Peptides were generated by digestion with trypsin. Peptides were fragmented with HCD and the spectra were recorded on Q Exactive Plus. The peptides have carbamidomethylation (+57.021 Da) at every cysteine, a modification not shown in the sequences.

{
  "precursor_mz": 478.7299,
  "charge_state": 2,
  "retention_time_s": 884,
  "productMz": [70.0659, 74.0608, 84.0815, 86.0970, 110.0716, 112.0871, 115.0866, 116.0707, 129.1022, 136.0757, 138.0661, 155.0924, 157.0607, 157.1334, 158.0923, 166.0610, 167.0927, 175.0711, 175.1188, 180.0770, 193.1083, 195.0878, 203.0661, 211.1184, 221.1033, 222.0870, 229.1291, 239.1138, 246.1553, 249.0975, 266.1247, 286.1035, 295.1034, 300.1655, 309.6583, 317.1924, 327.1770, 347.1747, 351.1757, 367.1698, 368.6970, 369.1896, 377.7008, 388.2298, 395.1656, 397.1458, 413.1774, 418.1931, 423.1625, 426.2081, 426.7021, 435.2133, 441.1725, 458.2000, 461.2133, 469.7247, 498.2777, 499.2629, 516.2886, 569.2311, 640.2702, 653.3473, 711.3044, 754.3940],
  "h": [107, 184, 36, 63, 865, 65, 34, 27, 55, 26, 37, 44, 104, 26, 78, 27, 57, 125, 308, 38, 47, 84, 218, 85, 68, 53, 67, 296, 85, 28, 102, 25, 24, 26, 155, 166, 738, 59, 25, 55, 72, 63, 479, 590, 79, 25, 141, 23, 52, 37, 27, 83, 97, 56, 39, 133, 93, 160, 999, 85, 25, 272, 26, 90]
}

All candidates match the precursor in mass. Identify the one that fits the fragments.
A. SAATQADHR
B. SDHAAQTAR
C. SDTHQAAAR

Answer C: SDTHQAAAR.

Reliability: almost certain, 99%
Peak assignments:
imm T 74.0608
imm H 110.0716
imm R-NH3 112.0871
y1-NH3 158.0923
a2 175.0711
y1 175.1188
b2 203.0661
internal TH-CO 211.1184
internal TH-H2O 221.1033
y2-NH3 229.1291
internal TH 239.1138
y2 246.1553
internal HQ 266.1247
b3-H2O 286.1035
y3-NH3 300.1655
y3 317.1924
y6^2 327.1770
internal THQ 367.1698
y7-H2O^2 368.6970
y7-NH3^2 369.1896
y7^2 377.7008
y4 388.2298
a4 413.1774
b4-H2O 423.1625
y8-H2O^2 426.2081
y8-NH3^2 426.7021
y8^2 435.2133
b4 441.1725
precursor-H2O^2 469.7247
y5-NH3 499.2629
y5 516.2886
b5 569.2311
b6 640.2702
y6 653.3473
b7 711.3044
y7 754.3940